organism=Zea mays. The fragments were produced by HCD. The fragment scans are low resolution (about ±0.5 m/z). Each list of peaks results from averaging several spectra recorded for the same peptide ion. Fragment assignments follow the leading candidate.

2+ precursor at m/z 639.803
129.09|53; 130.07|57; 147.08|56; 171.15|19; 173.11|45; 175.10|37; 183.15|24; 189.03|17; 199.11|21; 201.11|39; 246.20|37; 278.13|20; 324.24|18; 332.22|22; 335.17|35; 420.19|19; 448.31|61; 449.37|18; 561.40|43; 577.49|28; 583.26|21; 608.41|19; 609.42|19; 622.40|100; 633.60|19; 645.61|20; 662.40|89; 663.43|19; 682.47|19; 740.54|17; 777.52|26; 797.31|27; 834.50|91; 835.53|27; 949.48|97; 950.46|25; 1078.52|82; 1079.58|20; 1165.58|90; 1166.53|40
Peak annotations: a2 = 173.11, y1 = 175.10, b2-H2O = 183.15, b2 = 201.11, y2 = 335.17, y3 = 448.31, y3 isotope = 449.37, y4 = 561.40, y10++ = 583.26, y5 = 662.40, y5 isotope = 663.43, y6 = 777.52, y7 = 834.50, y7 isotope = 835.53, y8 = 949.48, y8 isotope = 950.46, y9 = 1078.52, y9 isotope = 1079.58, y10 = 1165.58, y10 isotope = 1166.53
Proposed peptide: ISEDGDTIIC(+57.02)R
Probability: 0.99
Molecular formula: C51H87N15O21S
Cleavages seen: 10 of 10
Order taken from the database: none